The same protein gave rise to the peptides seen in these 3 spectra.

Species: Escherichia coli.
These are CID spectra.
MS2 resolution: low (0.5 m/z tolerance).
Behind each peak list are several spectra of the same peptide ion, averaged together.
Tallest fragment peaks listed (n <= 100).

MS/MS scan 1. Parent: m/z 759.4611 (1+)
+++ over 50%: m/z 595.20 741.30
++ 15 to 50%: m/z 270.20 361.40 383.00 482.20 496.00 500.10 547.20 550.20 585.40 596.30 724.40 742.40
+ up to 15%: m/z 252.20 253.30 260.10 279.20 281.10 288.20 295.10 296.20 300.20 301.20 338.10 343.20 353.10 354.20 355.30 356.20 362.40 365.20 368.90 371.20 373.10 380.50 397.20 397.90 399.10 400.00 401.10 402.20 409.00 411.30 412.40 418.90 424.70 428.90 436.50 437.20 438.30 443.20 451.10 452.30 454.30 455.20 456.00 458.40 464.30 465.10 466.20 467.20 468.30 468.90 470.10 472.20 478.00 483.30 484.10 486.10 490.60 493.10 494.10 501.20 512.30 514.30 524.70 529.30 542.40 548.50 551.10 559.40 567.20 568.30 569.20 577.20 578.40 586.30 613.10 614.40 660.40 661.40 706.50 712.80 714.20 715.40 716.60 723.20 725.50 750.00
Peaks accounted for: {"547.20": "y5", "660.40": "y6 +L", "270.20": "b3 +VLG", "399.10": "b4 +E", "500.10": "b5 +T", "613.10": "b6 +I", "529.30": "y5-H2O", "482.20": "b5-H2O", "595.20": "b6-H2O", "585.40": "a6", "472.20": "y4-H2O or a5", "741.30": "p-H2O", "483.30": "b5-H2O iso1", "501.20": "b5 iso1", "596.30": "b6-H2O iso1", "661.40": "y6 iso1"}
Proposed peptide: VLGETIK 99%

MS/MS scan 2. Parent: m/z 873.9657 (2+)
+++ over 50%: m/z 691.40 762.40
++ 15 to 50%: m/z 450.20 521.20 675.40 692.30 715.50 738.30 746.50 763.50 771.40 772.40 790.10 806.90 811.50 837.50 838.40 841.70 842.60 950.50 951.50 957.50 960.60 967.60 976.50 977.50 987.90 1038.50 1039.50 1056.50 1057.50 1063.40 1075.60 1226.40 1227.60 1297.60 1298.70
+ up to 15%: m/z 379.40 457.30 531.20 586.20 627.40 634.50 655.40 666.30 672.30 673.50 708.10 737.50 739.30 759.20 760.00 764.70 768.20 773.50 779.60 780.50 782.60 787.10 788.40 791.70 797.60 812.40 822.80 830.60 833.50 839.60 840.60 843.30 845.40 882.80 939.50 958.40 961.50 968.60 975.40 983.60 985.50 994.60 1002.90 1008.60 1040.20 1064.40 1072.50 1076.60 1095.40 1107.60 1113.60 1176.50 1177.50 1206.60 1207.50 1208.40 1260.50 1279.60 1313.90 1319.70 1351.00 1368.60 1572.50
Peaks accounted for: {"450.20": "y4", "521.20": "y5 +A", "691.40": "y7 +GI", "762.40": "y8 +A", "976.50": "y10 +TI", "1075.60": "y11 +V", "1206.60": "y12 +M", "1319.70": "y13 +L", "672.30": "b6", "771.40": "b7 +V", "985.50": "b9 +TI", "1056.50": "b10 +A", "1113.60": "b11 +G", "1297.60": "b13 +IA", "1038.50": "b10-H2O", "692.30": "y7 iso1", "763.50": "y8 iso1", "977.50": "y10 iso1", "1076.60": "y11 iso1", "1207.50": "y12 iso1", "1298.70": "b13 iso1"}
Proposed peptide: VEQALMVTIAGIAAGM[Oxidation]R 99%

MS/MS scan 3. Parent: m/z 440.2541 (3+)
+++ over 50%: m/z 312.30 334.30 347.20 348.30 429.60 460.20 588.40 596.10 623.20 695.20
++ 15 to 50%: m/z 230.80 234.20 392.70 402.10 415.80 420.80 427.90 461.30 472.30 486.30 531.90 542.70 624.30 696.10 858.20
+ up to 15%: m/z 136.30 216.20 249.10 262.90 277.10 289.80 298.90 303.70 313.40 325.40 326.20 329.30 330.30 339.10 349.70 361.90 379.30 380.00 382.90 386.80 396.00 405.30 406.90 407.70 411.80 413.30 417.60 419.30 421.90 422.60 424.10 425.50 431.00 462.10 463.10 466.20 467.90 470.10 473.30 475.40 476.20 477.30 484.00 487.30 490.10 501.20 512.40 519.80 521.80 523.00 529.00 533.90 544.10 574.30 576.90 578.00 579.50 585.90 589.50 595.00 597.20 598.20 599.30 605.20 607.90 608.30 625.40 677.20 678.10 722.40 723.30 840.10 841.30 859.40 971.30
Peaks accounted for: {"234.20": "y2 +SK", "596.10": "y10 2+", "347.20": "b3 +QAF", "460.20": "b4 +L", "429.60": "b7 2+ +IRE", "486.30": "b8 2+ +L", "216.20": "y2-H2O", "329.30": "b3-H2O", "420.80": "b7-H2O 2+", "477.30": "b8-H2O 2+"}
Proposed peptide: QAFLIRELNSK 98%

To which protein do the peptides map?
Phosphoenolpyruvate carboxylase (ppc, P00864).

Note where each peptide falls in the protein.
VLGETIK (18-24), QAFLIRELNSK (427-437), VEQALMVTIAGIAAGMR (864-880).

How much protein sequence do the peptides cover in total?
Coverage 4% (35/883 residues).